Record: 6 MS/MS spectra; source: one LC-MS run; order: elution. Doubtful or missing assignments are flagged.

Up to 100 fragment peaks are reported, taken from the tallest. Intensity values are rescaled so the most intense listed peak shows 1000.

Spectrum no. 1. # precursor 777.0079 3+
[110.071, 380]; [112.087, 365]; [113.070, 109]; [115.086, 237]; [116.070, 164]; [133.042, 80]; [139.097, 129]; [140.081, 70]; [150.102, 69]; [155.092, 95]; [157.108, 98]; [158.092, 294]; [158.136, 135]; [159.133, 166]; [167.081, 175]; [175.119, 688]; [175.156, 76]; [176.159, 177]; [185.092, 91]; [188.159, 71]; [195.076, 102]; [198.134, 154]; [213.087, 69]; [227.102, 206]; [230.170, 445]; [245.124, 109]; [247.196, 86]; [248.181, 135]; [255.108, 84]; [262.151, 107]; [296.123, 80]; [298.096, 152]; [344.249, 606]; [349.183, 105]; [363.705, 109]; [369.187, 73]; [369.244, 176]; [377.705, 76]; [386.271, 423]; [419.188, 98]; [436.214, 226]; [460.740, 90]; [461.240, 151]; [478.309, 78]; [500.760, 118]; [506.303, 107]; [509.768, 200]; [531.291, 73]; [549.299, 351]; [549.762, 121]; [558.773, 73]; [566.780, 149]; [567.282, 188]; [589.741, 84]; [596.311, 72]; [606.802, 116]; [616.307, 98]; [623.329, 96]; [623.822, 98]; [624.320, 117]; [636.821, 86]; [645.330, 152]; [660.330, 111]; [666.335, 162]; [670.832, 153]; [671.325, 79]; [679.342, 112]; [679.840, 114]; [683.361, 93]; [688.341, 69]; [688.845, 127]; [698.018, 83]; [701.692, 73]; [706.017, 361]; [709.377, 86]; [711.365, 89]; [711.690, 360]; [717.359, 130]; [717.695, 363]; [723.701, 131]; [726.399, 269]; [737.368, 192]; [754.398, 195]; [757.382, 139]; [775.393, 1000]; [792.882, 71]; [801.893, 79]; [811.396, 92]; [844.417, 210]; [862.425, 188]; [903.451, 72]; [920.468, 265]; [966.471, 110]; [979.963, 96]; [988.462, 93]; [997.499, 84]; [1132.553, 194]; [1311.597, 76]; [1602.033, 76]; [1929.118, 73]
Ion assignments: none
Possible peptides: unknown

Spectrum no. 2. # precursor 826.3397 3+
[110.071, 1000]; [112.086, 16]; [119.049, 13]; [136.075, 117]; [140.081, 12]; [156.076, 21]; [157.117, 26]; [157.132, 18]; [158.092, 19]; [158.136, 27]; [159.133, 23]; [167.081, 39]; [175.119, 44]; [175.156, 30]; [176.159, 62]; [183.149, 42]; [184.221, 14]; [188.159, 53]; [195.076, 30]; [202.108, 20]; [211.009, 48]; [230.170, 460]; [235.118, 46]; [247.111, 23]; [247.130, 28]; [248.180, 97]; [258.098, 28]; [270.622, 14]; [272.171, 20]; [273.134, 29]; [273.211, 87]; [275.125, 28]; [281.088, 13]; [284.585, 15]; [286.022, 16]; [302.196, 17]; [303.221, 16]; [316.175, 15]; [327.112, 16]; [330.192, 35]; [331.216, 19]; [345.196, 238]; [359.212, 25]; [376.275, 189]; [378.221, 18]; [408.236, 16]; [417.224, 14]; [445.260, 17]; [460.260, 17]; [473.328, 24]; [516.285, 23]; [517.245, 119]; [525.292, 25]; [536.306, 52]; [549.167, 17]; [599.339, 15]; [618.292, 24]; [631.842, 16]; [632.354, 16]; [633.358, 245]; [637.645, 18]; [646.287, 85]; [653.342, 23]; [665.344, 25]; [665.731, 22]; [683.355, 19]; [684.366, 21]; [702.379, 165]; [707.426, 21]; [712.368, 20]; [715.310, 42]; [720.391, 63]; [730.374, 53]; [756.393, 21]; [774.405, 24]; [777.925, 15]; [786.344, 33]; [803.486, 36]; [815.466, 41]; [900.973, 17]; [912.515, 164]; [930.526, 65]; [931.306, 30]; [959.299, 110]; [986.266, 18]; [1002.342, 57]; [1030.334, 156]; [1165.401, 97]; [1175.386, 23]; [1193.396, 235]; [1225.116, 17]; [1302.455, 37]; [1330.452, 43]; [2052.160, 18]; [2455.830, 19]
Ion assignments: none
Possible peptides: no reliable match

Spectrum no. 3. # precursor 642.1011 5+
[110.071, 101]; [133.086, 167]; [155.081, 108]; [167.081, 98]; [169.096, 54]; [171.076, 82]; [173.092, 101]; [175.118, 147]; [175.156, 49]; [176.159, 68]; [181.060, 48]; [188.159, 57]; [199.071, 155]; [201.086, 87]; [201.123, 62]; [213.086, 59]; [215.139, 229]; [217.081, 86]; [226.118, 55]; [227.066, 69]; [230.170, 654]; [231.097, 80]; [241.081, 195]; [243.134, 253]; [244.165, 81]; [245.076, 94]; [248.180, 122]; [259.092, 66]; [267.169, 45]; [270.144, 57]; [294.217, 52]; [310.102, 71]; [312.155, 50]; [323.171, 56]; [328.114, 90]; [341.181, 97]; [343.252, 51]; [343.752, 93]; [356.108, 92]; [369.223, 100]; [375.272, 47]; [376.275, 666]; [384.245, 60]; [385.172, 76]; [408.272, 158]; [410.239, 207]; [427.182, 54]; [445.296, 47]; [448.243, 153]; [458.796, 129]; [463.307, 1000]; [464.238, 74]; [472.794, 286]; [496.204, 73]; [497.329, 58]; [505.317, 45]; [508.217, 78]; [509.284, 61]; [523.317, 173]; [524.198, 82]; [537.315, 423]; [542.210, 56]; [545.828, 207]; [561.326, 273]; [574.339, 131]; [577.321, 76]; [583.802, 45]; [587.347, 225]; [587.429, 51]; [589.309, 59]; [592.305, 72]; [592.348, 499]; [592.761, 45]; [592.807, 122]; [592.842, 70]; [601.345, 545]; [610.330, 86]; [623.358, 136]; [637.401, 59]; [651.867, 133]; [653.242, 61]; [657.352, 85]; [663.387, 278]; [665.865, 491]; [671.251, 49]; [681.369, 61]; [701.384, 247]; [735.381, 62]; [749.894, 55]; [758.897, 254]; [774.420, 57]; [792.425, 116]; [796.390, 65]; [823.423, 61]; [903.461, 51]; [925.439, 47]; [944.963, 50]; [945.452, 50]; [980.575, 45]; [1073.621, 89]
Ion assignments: none
Possible peptides: unknown

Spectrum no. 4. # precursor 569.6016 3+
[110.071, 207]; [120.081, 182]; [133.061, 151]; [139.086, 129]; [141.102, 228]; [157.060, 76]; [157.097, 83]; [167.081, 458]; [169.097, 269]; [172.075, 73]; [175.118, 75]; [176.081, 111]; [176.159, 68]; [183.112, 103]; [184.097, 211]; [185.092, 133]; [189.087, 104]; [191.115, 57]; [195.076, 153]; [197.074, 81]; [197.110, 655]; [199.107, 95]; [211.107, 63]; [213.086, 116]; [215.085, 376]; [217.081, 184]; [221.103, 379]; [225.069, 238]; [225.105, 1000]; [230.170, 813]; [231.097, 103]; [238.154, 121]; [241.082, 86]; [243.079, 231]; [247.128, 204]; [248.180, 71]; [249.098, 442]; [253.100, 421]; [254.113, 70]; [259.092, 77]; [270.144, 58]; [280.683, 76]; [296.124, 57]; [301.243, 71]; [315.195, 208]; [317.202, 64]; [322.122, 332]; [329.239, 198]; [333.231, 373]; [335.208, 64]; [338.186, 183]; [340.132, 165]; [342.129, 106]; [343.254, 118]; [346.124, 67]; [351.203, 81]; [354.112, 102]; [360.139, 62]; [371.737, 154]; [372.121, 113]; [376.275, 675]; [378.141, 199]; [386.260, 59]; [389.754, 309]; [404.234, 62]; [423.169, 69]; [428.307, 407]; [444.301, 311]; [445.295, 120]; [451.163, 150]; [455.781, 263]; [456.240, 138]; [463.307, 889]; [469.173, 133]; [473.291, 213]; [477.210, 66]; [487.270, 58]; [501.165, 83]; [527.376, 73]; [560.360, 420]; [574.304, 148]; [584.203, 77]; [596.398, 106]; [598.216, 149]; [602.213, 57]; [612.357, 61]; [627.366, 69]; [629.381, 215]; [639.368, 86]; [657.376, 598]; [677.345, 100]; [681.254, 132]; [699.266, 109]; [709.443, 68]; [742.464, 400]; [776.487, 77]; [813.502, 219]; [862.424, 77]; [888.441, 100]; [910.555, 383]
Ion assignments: none
Possible peptides: unknown

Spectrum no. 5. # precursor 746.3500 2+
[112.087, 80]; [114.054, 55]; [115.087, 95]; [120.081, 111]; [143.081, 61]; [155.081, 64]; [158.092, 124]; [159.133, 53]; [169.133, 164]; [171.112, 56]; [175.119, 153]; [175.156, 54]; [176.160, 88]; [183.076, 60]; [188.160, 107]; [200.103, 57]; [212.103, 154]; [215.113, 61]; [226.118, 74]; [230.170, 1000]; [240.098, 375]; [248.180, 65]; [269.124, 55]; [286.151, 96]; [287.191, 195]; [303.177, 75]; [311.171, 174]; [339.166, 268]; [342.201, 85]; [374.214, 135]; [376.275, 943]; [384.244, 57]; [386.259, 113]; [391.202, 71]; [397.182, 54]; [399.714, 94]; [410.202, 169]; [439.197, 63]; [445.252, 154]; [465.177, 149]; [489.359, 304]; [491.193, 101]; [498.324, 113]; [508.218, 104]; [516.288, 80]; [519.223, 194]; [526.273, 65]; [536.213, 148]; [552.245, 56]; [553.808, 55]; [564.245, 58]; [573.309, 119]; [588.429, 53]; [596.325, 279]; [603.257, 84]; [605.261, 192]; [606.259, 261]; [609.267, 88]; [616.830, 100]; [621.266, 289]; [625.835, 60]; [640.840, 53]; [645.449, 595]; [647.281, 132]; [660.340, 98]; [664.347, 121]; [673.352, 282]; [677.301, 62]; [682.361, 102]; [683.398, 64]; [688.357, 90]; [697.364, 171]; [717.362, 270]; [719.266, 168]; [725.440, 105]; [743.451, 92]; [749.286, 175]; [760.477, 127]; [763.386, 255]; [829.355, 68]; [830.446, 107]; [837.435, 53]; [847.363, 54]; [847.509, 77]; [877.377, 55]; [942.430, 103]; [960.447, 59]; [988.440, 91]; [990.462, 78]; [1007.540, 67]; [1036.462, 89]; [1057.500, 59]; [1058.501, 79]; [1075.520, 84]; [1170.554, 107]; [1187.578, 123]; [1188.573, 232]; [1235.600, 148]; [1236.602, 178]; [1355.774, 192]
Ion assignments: none
Possible peptides: no confident match

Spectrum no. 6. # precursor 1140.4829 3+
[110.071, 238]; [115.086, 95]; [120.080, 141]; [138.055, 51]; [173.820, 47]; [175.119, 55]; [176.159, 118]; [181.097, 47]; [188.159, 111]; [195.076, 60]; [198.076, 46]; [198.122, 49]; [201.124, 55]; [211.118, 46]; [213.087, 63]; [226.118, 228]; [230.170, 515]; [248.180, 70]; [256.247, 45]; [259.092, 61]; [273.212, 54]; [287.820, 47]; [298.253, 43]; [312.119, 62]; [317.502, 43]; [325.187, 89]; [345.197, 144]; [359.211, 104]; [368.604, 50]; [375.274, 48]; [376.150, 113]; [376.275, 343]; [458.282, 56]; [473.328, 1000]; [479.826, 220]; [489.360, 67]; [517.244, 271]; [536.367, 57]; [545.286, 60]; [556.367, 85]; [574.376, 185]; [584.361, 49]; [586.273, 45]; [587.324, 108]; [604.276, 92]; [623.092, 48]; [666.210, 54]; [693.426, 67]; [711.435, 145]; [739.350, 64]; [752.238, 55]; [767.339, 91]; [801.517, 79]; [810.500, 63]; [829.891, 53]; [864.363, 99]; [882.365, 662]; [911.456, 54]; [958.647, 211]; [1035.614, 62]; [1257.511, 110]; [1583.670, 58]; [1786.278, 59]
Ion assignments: none
Possible peptides: none found

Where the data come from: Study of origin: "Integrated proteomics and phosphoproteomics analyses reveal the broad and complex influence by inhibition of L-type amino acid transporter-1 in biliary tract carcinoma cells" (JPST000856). Source species: Homo sapiens. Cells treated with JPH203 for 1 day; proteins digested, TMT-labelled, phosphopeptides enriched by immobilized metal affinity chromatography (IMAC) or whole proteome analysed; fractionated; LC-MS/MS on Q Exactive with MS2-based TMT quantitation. Proteins were proteolysed with trypsin. MS instrument: Q Exactive.